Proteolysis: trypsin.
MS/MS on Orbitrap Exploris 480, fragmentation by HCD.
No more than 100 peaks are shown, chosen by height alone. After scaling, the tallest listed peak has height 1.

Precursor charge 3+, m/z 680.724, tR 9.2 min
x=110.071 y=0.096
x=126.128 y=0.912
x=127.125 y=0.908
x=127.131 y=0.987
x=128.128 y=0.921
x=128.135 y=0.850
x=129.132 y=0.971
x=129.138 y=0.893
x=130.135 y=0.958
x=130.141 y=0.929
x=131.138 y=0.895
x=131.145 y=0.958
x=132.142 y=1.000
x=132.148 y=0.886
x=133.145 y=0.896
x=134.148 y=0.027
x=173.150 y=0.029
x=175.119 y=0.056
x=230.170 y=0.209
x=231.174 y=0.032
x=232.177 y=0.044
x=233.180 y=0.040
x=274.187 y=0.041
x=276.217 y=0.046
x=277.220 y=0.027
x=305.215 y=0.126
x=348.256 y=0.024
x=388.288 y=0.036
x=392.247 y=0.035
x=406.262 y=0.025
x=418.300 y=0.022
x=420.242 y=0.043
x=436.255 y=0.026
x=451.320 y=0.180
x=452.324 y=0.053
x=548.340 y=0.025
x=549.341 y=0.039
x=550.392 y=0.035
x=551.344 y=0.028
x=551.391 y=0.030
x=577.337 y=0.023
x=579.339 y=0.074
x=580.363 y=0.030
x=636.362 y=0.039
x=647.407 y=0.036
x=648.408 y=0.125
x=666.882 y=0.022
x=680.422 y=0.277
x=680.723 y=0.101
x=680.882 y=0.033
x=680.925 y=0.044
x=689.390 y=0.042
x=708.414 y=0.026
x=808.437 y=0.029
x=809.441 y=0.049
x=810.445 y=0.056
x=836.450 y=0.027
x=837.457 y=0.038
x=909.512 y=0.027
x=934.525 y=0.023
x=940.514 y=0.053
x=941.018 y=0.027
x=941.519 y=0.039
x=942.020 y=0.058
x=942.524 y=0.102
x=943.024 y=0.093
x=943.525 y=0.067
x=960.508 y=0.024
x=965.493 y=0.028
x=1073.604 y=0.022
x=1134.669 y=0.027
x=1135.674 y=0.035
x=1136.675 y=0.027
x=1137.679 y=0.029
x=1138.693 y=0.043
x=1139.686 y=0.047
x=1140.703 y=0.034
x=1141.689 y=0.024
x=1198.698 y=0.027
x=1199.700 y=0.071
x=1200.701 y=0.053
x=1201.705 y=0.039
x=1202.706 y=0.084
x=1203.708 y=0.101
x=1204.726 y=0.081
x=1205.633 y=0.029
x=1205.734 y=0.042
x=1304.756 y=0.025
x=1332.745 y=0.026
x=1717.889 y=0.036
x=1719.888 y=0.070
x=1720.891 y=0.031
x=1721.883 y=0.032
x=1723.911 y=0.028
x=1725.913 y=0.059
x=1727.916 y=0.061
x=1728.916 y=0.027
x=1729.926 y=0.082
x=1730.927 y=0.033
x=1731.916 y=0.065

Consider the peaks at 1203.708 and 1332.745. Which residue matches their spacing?
Gap: 129.037 | Match: glutamate (E) | Residue mass: 129.043

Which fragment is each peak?
126.128 (tag reporter), 127.125 (tag reporter), 127.131 (tag reporter), 128.128 (tag reporter), 128.135 (tag reporter), 129.132 (tag reporter), 129.138 (tag reporter), 130.135 (tag reporter), 130.141 (tag reporter), 131.138 (tag reporter), 131.145 (tag reporter), 132.142 (tag reporter), 132.148 (tag reporter), 133.145 (tag reporter), 134.148 (tag reporter), 305.215 (intact tag), 392.247 (b1), 451.320 (y1), 452.324 (y1 M+1), 580.363 (y2), 666.882 (b10^2), 680.723 (precursor^3), 689.390 (b4-17), 708.414 (y3), 837.457 (y4), 960.508 (b7-17), 1073.604 (b8-17), 1203.708 (b9), 1304.756 (a10), 1332.745 (b10)

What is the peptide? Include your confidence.
(+304.21)-SASRPSSLIEQEK(+304.21)
Conf.: 99%
Alternatives: none in contention

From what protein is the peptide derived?
A-kinase anchor protein 13 (Akap13, E9Q394), residues 2525 to 2537.

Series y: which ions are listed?
y1, y2, y3 and y4.

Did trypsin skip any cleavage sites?
Missed cleavages: none.